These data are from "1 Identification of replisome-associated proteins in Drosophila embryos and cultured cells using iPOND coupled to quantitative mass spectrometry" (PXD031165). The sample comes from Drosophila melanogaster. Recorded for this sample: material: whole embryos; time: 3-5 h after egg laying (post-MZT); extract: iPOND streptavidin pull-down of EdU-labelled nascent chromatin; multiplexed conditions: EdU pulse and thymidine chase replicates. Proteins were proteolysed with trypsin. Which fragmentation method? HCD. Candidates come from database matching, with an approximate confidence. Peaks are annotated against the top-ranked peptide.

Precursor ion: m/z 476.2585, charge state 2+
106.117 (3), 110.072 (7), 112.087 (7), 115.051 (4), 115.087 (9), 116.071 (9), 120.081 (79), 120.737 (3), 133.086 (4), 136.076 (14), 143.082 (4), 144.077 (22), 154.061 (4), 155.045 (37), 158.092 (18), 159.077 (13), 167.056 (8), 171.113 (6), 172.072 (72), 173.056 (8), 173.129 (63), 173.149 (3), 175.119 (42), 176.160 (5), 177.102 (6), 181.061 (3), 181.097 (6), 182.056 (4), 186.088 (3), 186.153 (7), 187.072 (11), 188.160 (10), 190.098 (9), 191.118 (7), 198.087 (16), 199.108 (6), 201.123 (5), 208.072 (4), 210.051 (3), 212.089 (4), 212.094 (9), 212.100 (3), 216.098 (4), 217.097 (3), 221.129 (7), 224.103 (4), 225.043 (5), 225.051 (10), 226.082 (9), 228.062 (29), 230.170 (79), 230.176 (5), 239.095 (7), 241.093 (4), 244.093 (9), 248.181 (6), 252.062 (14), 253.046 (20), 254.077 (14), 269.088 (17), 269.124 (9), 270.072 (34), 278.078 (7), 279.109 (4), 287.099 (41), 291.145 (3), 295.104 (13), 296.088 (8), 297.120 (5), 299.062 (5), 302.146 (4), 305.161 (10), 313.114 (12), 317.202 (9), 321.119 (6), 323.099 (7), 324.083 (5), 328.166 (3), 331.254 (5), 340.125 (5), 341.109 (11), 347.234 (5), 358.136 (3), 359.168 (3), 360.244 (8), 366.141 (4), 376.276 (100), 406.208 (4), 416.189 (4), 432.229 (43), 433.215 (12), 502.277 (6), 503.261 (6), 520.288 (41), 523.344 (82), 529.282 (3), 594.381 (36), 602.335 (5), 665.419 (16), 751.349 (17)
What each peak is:
y(1) 376.28
y(2) 523.34
y(3) 594.38
y(4) 665.42
b(2) 172.07
b(3) 287.10
b(4) 358.14
b(2)-H2O 154.06
b(2)-NH3 155.05
b(3)-H2O 269.09
b(3)-NH3 270.07
b(4)-H2O 340.13
b(4)-NH3 341.11
a(2) 144.08
int(GDA) 244.09
F immonium 120.08
tag ion 230.17
Peptide matches:
* NGDAAFK(tmt) - 95%
Monoisotopic mass: 950.5024 Da; Mass error: +0.0 ppm; Share of listed intensity explained: 46%; Backbone bonds with an ion: 5 of 6; Protein's organism: Drosophila melanogaster